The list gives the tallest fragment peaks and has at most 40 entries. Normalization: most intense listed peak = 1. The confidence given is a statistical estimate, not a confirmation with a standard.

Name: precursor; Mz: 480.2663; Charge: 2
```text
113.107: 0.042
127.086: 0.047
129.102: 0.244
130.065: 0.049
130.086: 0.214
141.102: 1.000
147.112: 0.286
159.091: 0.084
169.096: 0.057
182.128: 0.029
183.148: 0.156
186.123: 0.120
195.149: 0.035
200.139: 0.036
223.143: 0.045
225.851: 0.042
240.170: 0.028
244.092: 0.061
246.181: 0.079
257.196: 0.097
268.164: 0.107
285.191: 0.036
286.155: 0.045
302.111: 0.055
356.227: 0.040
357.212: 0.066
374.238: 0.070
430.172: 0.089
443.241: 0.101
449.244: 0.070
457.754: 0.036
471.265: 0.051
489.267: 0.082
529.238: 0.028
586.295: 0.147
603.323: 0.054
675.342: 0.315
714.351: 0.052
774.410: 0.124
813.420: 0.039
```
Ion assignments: 147.112 y1, 246.181 y2, 374.238 y3, 489.267 y4, 675.342 y5, 774.410 y6, 186.123 b1, 285.191 b2, 471.265 b3, 586.295 b4, 714.351 b5, 813.420 b6, 129.102 y1-H2O, 130.086 y1-NH3, 356.227 y3-H2O, 357.212 y3-NH3, 268.164 b2-NH3, 257.196 a2, 244.092 int DQ, 286.155 int VW, 302.111 int WD, 430.172 int WDQ, 529.238 int VWDQ, 159.091 imm(W)
Proposed sequence: [+57.0215]-KVWDQVK [uncertain]; or K[+57.0215]VWDQVK [uncertain]
Source protein: SWI/SNF-related matrix-associated actin-dependent regulator of chromatin subfamily E member 1 (SMARCE1, Q969G3) | Location: 79-85 | Species: Homo sapiens

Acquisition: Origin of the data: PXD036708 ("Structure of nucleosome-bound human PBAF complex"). organism=Homo sapiens. Conditions of this sample: strain: Expi293F; material: purified recombinant PBAF complex bound to acetylated nucleosome; treatment: DSS cross-linking with ADP-BeF3. Digestion protease: trypsin. How were the spectra acquired? On Q Exactive, using HCD.